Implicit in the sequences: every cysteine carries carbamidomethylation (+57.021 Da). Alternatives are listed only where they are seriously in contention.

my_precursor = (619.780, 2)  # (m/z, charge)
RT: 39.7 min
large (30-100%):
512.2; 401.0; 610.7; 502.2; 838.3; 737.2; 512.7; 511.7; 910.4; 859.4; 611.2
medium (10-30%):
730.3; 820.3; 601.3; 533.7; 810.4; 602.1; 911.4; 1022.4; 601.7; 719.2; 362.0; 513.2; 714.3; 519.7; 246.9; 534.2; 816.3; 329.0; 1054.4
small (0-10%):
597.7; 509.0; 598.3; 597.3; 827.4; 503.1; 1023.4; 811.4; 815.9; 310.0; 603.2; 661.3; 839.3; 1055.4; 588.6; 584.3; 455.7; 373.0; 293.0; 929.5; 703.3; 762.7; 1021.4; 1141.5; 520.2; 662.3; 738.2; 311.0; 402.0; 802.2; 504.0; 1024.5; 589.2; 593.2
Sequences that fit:
  DTYEDLTPER [very strong, 99%]
Mods: none; Formula: C52H79N13O22; Explained intensity: 55%; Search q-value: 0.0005; Neutral mass: 1237.545 Da; Residues the ladder does not order: D1-T2, D5-L6, P8-R10
Ion assignments:
401.0,y3
502.2,y4
730.3,y6
859.4,y7
1022.4,y8
512.2,y8++
509.0,b4
737.2,b6
838.3,b7
597.3,y5-H2O
598.3,y5-NH3
362.0,b3-H2O
719.2,b6-H2O
820.3,b7-H2O
610.7,precursor-H2O++
402.0,y3 M+1
503.1,y4 M+1
738.2,b6 M+1
839.3,b7 M+1
1023.4,y8 M+1

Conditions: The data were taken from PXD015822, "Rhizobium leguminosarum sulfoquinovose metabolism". The sample is from Rhizobium cf. leguminosarum. Sample details: material: whole cell lysate; treatment: sulfoquinovose. For digestion, trypsin was used. MS2 spectra: CID, acquired on LTQ Orbitrap Elite. Fragment m/z values are accurate only to about 0.5.